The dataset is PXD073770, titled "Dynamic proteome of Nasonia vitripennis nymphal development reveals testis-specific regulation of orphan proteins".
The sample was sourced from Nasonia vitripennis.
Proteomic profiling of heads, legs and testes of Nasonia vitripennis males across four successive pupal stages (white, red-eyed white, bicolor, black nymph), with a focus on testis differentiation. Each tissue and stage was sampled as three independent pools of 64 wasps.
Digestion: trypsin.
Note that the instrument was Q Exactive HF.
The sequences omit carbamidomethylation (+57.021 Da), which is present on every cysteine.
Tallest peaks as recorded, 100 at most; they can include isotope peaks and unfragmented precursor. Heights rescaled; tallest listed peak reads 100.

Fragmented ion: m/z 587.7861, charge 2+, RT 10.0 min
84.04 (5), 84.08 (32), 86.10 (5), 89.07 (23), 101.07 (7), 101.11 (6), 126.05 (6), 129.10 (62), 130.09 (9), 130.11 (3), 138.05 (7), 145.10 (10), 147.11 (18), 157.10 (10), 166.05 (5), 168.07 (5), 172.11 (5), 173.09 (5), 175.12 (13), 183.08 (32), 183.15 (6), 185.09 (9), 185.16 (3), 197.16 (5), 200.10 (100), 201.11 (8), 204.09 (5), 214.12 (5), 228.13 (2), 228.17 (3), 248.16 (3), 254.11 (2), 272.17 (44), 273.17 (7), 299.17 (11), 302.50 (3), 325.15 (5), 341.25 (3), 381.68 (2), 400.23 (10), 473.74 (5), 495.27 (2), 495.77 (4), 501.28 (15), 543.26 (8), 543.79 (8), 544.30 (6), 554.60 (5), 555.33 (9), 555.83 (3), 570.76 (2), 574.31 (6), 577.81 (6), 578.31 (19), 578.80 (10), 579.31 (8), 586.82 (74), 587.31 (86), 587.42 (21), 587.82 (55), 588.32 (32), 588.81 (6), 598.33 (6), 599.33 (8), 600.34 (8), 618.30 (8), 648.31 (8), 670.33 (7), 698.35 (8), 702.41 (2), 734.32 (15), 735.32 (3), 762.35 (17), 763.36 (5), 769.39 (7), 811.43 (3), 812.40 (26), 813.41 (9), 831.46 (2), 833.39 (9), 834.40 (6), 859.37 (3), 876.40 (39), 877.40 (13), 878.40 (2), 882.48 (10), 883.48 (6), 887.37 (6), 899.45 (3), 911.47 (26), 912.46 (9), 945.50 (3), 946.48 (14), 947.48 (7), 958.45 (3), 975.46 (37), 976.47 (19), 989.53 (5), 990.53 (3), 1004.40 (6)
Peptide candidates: {"AQVNNM[Oxidation]TQPR": 0.99}
Share of listed intensity explained: 38%
Measured neutral mass: 1173.558 Da
What each peak is:
ion	m/z
imm Q-NH3	84.04
imm Q	101.07
a2	172.11
y1	175.12
b2-NH3	183.08
b2	200.10
b2 13C	201.11
y2	272.17
y2 13C	273.17
b3	299.17
y6^2	381.68
y3	400.23
y4	501.28
y9-H2O^2	543.26
y5	648.31
y6-CH4SO	698.35
y6	762.35
y6 13C	763.36
y7-CH4SO	812.40
y7-CH4SO 13C	813.41
y7-NH3	859.37
y7	876.40
y7 13C	877.40
y7 13C2	878.40
y8-CH4SO	911.47
y8	975.46
y8 13C	976.47